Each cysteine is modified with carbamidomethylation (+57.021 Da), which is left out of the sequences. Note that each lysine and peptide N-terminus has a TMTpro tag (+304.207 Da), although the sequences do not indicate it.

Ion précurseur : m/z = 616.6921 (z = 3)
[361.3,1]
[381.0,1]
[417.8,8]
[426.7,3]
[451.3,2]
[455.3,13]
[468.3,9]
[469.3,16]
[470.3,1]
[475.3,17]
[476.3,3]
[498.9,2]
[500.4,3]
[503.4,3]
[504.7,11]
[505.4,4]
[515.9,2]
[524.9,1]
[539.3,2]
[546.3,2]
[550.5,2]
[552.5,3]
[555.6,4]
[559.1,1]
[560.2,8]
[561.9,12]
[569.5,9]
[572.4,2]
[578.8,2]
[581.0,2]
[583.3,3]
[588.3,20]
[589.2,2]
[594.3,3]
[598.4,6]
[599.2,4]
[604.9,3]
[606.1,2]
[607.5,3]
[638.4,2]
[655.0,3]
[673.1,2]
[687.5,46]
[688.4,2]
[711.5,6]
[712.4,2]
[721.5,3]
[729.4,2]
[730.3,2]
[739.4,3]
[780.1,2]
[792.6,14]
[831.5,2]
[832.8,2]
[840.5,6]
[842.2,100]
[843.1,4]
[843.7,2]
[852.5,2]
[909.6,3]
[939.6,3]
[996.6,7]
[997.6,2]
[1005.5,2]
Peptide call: YVATLGVEVHPLVF [secure]
Modified residues: only the fixed ones | Formula: C83[13C]7H139N17[15N]2O22 | Precursor error: +1.5 ppm | Matched intensity: 64% | Bonds covered: 9 of 13 | From protein: GTP-binding nuclear protein Ran (RAN, P62826) | Location: 39-52 | Organism: Homo sapiens | Precursor neutral mass: 1847.054 Da | Peptide ends: one end was not made by the enzyme
Matched peaks:
  475.3 y4
  711.5 y6
  840.5 y7
  939.6 y8
  996.6 y9
  555.6 y10²⁺
  468.3 b1
  739.4 b4
  909.6 b6
  455.3 b6²⁺
  504.7 b7²⁺
  569.5 b8²⁺
  687.5 b10²⁺
  792.6 b12²⁺
  842.2 b13²⁺
  594.3 y5-H2O
  721.5 b4-H2O
  539.3 a2
  476.3 y4+i
  712.4 y6+i
  997.6 y9+i

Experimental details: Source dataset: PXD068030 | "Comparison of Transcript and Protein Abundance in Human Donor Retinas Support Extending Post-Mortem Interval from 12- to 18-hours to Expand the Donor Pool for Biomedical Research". Species: Homo sapiens. The enzyme used for digestion was trypsin. Run on Orbitrap Eclipse, fragmented with CID. Fragment m/z values are accurate only to about 0.5.